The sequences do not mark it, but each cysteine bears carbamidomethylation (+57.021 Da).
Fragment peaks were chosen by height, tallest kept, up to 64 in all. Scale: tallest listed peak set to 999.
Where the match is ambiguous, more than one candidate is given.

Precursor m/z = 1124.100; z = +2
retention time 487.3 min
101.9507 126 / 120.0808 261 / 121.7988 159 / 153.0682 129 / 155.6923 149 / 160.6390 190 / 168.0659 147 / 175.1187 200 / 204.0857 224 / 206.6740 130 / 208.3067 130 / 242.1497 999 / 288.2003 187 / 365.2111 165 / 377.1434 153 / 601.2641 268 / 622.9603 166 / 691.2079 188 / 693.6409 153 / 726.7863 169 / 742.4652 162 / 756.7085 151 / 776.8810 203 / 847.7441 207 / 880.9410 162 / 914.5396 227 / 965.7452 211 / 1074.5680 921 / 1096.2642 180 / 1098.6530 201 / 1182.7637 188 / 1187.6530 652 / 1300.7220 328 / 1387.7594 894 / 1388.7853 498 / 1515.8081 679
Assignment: IQFNDLQSLLCATLQNVLR isolated at M+1 (good) / IQFN(+0.98)DLQSLLCATLQNVLR (speculative)
Either deamidation, or the instrument picked a heavier isotope.
Modifications: only the fixed ones
Molecular formula: C98H164N28O30S
Calculated mass: 2245.1889 Da
Intensity explained: 58%
Observed mass: 2246.185 Da (M+1 peak)
Order not fixed by the main ion series: I1-Q2, F3-L6, A12-T13, L14-V17
Annotation (best match):
101.9507 126 none / 120.0808 261 imm. F / 121.7988 159 none / 153.0682 129 none / 155.6923 149 none / 160.6390 190 none / 168.0659 147 none / 175.1187 200 y1 / 204.0857 224 none / 206.6740 130 none / 208.3067 130 none / 242.1497 999 b2 / 288.2003 187 y2 / 365.2111 165 none / 377.1434 153 FND internal / 601.2641 268 b5-NH3 / 622.9603 166 none / 691.2079 188 none / 693.6409 153 none / 726.7863 169 none / 742.4652 162 y6 / 756.7085 151 none / 776.8810 203 none / 847.7441 207 none / 880.9410 162 none / 914.5396 227 y8 / 965.7452 211 none / 1074.5680 921 y9 / 1096.2642 180 none / 1098.6530 201 none / 1182.7637 188 none / 1187.6530 652 y10 / 1300.7220 328 y11 / 1387.7594 894 y12 / 1388.7853 498 none / 1515.8081 679 y13

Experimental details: Sample origin: Homo sapiens. Conditions of this sample: material: ejaculated spermatozoa. Peptides were generated by digestion with trypsin. Dissociation method: HCD.